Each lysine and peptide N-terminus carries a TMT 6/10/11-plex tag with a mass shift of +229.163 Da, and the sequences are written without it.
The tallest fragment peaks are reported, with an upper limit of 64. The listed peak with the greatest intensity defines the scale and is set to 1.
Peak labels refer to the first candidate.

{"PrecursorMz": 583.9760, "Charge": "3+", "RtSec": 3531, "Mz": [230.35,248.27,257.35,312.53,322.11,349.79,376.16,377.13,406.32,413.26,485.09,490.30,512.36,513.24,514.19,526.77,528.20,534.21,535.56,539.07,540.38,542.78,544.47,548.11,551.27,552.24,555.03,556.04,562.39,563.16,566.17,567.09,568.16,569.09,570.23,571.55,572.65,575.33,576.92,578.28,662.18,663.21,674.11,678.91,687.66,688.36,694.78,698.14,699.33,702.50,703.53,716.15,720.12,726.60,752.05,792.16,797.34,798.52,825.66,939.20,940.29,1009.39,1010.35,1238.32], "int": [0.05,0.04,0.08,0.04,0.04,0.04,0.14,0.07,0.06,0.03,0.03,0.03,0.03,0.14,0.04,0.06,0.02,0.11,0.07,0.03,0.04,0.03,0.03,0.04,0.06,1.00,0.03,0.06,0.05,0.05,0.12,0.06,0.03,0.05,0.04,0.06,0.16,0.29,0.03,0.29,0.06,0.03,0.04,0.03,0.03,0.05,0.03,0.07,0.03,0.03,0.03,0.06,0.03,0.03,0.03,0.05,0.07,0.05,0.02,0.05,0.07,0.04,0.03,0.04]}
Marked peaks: {"y1": 376.16, "y2": 513.24, "y5++": 406.32, "b3": 662.18, "b5": 939.20, "parent-H2O+++": 578.28, "y2 isotope": 514.19, "b3 isotope": 663.21}
Call: DMWYNLGQHK, 99%
Chemical formula: C74[13C]8H122N18[15N]2O20S | Precursor mass error: -0.7 ppm | Backbone bonds with an ion: 4 of 9 | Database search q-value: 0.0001 | Source protein: Dedicator of cytokinesis protein 1 (DOCK1, Q14185) | Residues: 1068-1077

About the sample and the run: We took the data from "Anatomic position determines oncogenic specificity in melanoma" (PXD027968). The sample material stems from Homo sapiens. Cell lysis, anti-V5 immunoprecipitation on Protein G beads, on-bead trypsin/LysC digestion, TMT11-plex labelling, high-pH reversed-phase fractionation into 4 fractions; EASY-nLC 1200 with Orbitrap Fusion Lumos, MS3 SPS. Sample details: strain: WM3918; material: melanoma cells; genotype: CRKL overexpression; extract: anti-V5 immunoprecipitation; multiplexed groups: V5-tagged CRKL bait (6 replicates) and untagged CRKL control (5 replicates). The protein sample was treated with trypsin for digestion. Data were collected with CID fragmentation on Orbitrap Fusion Lumos. The fragment scans are low resolution (about ±0.5 m/z).